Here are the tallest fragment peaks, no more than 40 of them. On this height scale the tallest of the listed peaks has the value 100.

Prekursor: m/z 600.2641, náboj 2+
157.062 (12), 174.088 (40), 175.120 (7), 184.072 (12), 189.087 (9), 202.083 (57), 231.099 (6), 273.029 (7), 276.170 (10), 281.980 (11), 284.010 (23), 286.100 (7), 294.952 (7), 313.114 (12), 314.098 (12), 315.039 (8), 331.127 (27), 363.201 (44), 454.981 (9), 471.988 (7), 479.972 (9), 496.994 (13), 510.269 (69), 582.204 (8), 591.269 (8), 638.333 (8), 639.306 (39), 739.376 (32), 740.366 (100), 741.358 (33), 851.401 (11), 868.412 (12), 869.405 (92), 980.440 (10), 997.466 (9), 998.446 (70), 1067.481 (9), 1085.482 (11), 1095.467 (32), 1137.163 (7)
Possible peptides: {"NSEETQ[Deamidated]FSTR": "99%"}
Formula: C48H74N14O22 | Mass error: +2.9 ppm | Matched intensity: 72% | Bond coverage: 9 of 9 | From protein: Cell growth regulator with RING finger domain protein 1 (CGRRF1, Q99675) | Position in protein: 46-55 | Residues whose order the peaks leave open: none
Labelled peaks: [(174.09, "a2"), (175.12, "y1"), (184.07, "b2-H2O"), (189.09, "ST internal"), (202.08, "b2"), (231.10, "ET internal"), (276.17, "y2"), (313.11, "b3-H2O"), (314.10, "b3-NH3"), (331.13, "b3"), (363.20, "y3"), (510.27, "y4"), (591.27, "parent-H2O++"), (639.31, "y5"), (740.37, "y6"), (851.40, "y7-H2O"), (869.41, "y7"), (980.44, "y8-H2O"), (998.45, "y8"), (1067.48, "y9-H2O"), (1085.48, "y9")]

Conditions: The sample is from Homo sapiens. Protease for the digest: trypsin. Spectra were acquired by HCD fragmentation.